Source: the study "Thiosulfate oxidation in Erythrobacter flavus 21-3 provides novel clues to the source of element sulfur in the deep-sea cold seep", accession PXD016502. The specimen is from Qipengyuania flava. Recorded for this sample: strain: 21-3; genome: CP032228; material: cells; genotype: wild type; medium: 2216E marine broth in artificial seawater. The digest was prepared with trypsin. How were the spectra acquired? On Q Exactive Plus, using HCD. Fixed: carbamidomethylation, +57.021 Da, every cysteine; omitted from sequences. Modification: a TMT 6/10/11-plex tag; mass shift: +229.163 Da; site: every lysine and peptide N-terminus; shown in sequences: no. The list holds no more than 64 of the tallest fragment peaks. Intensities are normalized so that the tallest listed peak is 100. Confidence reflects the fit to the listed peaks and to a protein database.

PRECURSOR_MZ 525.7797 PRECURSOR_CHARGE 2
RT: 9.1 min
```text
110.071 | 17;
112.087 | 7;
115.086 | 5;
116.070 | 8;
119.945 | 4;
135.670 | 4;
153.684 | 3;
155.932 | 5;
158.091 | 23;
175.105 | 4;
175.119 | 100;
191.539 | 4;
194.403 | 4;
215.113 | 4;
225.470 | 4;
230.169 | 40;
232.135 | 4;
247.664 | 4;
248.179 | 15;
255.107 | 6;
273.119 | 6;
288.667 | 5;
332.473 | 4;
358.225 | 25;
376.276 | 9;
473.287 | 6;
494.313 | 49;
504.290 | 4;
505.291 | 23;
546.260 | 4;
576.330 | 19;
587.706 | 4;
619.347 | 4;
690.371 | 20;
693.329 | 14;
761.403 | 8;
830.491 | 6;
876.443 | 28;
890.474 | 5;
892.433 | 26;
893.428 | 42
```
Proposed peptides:
1. QFANADR - very strong
Modifications: only the fixed ones
Elemental formula: C42[13C]4H72N13[15N]O14
Precursor mass error: -0.8 ppm
Matched intensity: 55%
Bonds covered: 6 of 6
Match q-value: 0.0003
Precursor neutral mass: 1049.545 Da
Stretches of unproven order: none
Explained peaks: {"imm. R-17": 112.087, "y1-17": 158.091, "y1": 175.119, "cleaved tag": 230.169, "y2-17": 273.119, "b1": 358.225, "b2": 505.291, "y5": 546.260, "b3": 576.330, "b4": 690.371, "y6": 693.329, "b5": 761.403, "b6": 876.443}